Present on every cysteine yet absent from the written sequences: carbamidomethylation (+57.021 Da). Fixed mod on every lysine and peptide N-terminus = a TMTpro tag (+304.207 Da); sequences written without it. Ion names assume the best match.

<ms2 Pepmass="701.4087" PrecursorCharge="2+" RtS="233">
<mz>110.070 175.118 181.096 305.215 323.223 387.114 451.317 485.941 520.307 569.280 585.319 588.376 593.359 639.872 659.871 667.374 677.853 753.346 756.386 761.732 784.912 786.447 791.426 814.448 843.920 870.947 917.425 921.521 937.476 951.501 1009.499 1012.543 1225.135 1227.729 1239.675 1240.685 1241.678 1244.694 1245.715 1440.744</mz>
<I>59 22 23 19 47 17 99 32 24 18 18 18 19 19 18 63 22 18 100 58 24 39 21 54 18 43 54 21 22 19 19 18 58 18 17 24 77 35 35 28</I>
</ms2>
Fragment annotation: 451.317 = y1, 588.376 = y2, 520.307 = b3, 667.374 = b4, 814.448 = b5, 951.501 = b6, 786.447 = a5, 110.070 = imm. H, 305.215 = tag ion
Assignment: TGGFFHK
ID confidence: 90%
Elemental formula: C54[13C]14H102N12[15N]4O15
Error: -2.4 ppm
Cleavages seen: 4 of 6
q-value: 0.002
From protein: 4-aminobutyrate aminotransferase, mitochondrial (ABAT, P80404)
Organism: Homo sapiens
Measured neutral mass: 1400.803 Da
Peptide ends: one end was not made by the enzyme
Order not shown by the fragments: T1-G3

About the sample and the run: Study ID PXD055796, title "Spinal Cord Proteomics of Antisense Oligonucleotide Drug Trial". Organism(s): Homo sapiens. Sample conditions: run type: fraction series; material: spinal cord tissue; extract: high-pH reversed-phase peptide fraction; fraction: 24. Digestion was done with trypsin. MS/MS on Orbitrap Astral, fragmentation by HCD.